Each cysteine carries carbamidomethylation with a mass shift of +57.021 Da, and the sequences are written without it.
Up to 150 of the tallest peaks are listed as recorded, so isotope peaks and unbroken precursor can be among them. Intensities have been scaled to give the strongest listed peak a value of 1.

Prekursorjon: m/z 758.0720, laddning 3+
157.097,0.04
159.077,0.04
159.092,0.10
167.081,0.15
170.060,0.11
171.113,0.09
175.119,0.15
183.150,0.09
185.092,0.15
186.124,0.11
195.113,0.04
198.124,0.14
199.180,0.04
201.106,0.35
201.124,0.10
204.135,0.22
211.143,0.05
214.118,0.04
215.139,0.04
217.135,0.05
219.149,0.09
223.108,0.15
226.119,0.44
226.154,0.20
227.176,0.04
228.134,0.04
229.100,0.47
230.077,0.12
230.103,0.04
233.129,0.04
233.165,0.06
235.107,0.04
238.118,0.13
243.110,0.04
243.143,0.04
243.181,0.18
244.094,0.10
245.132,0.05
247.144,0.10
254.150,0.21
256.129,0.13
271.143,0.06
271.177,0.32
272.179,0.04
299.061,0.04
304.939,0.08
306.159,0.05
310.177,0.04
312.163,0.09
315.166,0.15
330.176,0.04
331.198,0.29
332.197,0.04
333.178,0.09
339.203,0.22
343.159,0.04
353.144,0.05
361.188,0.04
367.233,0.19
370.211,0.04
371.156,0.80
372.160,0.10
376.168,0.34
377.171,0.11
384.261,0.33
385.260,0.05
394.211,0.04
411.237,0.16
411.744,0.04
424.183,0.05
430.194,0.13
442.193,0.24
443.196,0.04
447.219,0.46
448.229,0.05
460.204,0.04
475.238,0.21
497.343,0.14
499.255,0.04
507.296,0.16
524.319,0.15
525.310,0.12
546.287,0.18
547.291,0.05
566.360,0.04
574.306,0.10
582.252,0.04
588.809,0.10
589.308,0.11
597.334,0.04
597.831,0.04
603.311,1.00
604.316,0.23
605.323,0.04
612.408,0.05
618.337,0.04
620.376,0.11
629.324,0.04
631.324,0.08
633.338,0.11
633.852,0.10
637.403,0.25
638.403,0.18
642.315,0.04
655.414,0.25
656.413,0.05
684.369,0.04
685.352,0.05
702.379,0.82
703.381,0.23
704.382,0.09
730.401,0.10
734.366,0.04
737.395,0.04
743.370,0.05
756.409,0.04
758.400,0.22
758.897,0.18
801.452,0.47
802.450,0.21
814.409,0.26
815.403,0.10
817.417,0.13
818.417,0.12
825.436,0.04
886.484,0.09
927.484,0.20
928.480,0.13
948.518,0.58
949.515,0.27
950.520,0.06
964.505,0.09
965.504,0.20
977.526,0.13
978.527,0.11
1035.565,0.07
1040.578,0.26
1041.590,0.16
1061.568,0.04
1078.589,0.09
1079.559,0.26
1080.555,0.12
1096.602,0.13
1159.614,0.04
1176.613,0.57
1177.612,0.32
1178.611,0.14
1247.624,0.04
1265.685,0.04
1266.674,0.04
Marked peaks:
| m/z | ion |
|---|---|
| 157.10 | int(VG) |
| 159.08 | int(SA) |
| 167.08 | int(PS-H2O) |
| 185.09 | int(PS) |
| 186.12 | y2-H2O |
| 199.18 | int(II-CO) |
| 201.11 | int(PM-CO) |
| 201.12 | int(IS) |
| 204.14 | y2 |
| 214.12 | int(VN) |
| 219.15 | int(FV-CO) |
| 227.18 | int(II) |
| 229.10 | int(PM) |
| 230.10 | int(PM) isotope |
| 238.12 | int(SAP-H2O) |
| 243.18 | a2 |
| 244.09 | int(NE) |
| 247.14 | int(FV) |
| 254.15 | b2-NH3 |
| 256.13 | int(SAP) |
| 271.18 | b2 |
| 272.18 | b2 isotope |
| 315.17 | y3-H2O |
| 333.18 | y3 |
| 343.16 | int(VNE) |
| 367.23 | b3-NH3 |
| 370.21 | int(VGVN) |
| 371.16 | int(PSAD) |
| 372.16 | int(PSAD) isotope |
| 376.17 | int(PMF) |
| 377.17 | int(PMF) isotope |
| 384.26 | b3 |
| 411.74 | b8-NH3++ |
| 430.19 | y4-NH3 |
| 442.19 | int(PSADA) |
| 443.20 | int(PSADA) isotope |
| 447.22 | y4 |
| 475.24 | int(PMFV) |
| 497.34 | b4 |
| 546.29 | y5 |
| 547.29 | y5 isotope |
| 574.31 | int(PMFVV) |
| 588.81 | y11++ |
| 589.31 | y11++ isotope |
| 597.33 | b12++ |
| 597.83 | b12++ isotope |
| 603.31 | y6 |
| 604.32 | y6 isotope |
| 605.32 | y6 2nd isotope |
| 631.32 | int(PMFVVG) |
| 637.40 | b6-H2O |
| 638.40 | b6-H2O isotope |
| 655.41 | b6 |
| 656.41 | b6 isotope |
| 684.37 | y7-H2O |
| 685.35 | y7-NH3 |
| 702.38 | y7 |
| 703.38 | y7 isotope |
| 704.38 | y7 2nd isotope |
| 801.45 | y8 |
| 802.45 | y8 isotope |
| 948.52 | y9 |
| 949.52 | y9 isotope |
| 950.52 | y9 2nd isotope |
| 1078.59 | b11-H2O |
| 1079.56 | y10 |
| 1080.56 | y10 isotope |
| 1096.60 | b11 |
| 1176.61 | y11 |
| 1177.61 | y11 isotope |
| 1178.61 | y11 2nd isotope |
Peptide: K(carb)VIISAPSADAPMFVVGVNEGK (confidence 80%); or (carb)-KVIISAPSADAPMFVVGVNEGK (confidence 10%)
From protein: Glyceraldehyde-3-phosphate dehydrogenase (DPMN_123012, A0A9D4GTI0)
Observed mass: 2271.194 Da

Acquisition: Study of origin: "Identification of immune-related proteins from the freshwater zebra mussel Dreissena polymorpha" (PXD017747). Species of origin: Dreissena polymorpha. The peptides result from digestion with trypsin. Data were collected on Q Exactive HF.